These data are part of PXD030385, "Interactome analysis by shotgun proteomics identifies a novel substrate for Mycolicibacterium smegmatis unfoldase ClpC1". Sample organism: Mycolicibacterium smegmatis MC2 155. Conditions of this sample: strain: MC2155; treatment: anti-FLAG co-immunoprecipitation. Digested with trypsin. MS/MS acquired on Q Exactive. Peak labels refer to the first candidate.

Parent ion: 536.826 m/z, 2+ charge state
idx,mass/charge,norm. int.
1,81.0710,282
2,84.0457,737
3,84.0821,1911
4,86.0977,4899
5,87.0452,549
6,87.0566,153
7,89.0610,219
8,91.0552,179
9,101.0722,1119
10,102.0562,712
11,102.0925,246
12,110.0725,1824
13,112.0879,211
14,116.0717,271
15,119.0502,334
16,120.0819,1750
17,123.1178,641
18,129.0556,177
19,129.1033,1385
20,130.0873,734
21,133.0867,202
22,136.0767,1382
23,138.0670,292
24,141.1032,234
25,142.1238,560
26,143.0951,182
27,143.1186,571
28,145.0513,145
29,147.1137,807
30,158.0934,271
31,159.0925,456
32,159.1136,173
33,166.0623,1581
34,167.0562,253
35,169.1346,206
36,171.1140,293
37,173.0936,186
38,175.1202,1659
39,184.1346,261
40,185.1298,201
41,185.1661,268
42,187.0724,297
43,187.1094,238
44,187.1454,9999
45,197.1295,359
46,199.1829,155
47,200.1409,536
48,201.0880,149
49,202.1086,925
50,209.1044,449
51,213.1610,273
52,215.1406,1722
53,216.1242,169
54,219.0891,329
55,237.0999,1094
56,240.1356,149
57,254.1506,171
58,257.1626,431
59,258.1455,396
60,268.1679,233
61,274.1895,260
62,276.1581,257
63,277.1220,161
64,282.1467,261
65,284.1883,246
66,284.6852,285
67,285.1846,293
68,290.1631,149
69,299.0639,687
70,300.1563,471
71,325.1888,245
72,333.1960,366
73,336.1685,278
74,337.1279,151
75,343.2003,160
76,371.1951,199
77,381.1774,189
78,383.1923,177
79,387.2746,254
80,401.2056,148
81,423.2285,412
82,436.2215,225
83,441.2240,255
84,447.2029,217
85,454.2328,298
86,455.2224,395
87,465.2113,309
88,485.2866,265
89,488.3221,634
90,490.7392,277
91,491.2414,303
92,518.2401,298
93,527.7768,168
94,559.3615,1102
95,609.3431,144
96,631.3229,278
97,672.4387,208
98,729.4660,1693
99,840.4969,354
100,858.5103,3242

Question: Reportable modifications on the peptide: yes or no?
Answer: Modifications to report: none.

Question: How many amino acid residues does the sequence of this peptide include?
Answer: The peptide has 10 residues.

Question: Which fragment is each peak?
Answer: 175.1202 y1 +R, 274.1895 y2 +V, 387.2746 y3 +I, 488.3221 y4 +T, 559.3615 y5 +A, 672.4387 y6 +L, 729.4660 y7 +G, 858.5103 y8 +E, 215.1406 b2 +TI, 401.2056 b4 +EG, 158.0934 y1-NH3, 257.1626 y2-NH3, 840.4969 y8-H2O, 197.1295 b2-H2O, 383.1923 b4-H2O, 187.1454 a2, 143.1186 GL-CO internal, 171.1140 GL internal, 173.0936 AT internal, 185.1298 LA internal, 185.1661 IV-CO internal, 187.0724 EG internal, 213.1610 IV internal, 282.1467 IEG-H2O internal, 300.1563 IEG internal, 343.2003 GLAT internal, 371.1951 EGLA internal, 84.0457 E-H2O immonium, 86.0977 L/I immonium, 102.0562 E immonium, 112.0879 R-NH3 immonium

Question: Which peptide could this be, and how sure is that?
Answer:
1. TIEGLATIVR (99%)

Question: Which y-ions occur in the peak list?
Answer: y1, y2, y3, y4, y5, y6, y7 and y8.